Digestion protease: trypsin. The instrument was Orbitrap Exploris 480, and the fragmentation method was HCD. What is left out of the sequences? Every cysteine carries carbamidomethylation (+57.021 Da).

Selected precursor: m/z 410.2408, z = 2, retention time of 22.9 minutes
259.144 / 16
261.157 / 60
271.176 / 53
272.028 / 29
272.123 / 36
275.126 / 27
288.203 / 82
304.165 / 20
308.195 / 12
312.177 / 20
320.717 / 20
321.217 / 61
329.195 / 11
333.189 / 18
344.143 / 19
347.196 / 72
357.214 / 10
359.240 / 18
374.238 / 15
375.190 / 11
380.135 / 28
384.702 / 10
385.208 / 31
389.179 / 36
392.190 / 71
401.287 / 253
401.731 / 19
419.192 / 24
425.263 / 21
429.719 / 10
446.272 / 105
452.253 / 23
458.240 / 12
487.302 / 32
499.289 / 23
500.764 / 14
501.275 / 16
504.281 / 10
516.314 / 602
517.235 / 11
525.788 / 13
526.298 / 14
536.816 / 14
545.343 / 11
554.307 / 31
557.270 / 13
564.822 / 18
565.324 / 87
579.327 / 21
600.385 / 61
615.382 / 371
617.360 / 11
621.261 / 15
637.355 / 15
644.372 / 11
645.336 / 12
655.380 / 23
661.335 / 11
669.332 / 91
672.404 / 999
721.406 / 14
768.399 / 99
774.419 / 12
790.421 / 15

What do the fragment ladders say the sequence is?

Precursor neutral mass is 818.467 Da (m/z 410.2408, charge state 2+).

y series, C-terminal end first, starting from the mass of water plus a proton (19.018):
y2 288.203: +269.185 = a gap that fits L/I + R (order open)
y3 401.287: +113.084 = L/I
y4 516.314: +115.027 = D
y5 615.382: +99.068 = V
y6 672.404: +57.022 = G
Remaining mass between the last y ion and MH+: 147.07 = F

b ladder, read from the N-terminal end, beginning with a proton (1.007):
b? 304.165: +303.158 = a gap that fits F + R (order open)
b? 419.192: +115.027 = D
Taking water and the last b ion from MH+ leaves 382.27 = an unresolved gap

These steps get as far as FGVDL[269.185 Da], leaving the gaps open. L stands for leucine or isoleucine, which have the same mass.

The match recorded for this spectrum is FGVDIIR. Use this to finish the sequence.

269.185 Da is IR, whose residues add up to 269.185.
The peptide's calculated mass is 818.465 Da.

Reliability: 0.99
Peak labels:
288.20 y2
401.29 y3
516.31 y4
615.38 y5
308.20 y5^2+
672.40 y6
304.17 b3
419.19 b4
271.18 y2-NH3
499.29 y4-NH3
655.38 y6-NH3
272.12 int. GVD
385.21 int. GVDI